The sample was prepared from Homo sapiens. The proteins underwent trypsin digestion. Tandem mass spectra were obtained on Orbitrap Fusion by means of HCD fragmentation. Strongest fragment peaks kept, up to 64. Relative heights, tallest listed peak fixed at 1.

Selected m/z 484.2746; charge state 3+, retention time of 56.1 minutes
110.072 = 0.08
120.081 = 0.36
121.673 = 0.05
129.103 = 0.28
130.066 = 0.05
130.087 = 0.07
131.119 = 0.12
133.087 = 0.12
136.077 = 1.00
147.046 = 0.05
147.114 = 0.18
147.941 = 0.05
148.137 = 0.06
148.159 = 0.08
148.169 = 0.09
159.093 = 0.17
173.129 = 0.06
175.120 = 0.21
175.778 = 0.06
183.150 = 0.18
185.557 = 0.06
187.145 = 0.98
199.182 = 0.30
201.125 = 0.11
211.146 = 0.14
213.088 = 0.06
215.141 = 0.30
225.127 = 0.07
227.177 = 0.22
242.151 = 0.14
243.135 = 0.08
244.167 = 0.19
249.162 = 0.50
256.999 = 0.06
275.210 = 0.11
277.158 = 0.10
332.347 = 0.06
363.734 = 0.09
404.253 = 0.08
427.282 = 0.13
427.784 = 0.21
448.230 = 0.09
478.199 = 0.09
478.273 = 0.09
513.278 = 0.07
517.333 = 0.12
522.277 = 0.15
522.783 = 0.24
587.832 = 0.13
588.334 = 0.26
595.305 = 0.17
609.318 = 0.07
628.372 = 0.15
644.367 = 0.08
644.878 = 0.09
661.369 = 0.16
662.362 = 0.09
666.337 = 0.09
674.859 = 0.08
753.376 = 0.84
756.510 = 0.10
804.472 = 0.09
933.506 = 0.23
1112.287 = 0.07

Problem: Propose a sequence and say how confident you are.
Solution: YLLQETWLEKK
How sure: 99%

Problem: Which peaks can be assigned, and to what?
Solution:
129.103 → y1-H2O
130.087 → y1-NH3
136.077 → Y immonium
147.114 → y1
159.093 → W immonium
249.162 → a2
275.210 → y2
277.158 → b2
404.253 → y3
478.273 → p-H2O³⁺
517.333 → y4
522.277 → y8-H2O²⁺
522.783 → y8-NH3²⁺
587.832 → y9²⁺
644.367 → y10²⁺
804.472 → y6
933.506 → y7

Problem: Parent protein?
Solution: ERO1-like protein alpha (ERO1A, Q96HE7), residues 266 to 276.

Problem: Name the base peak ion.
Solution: The ion observed at m/z 136.077 is Y immonium. It represents the immonium ion of tyrosine.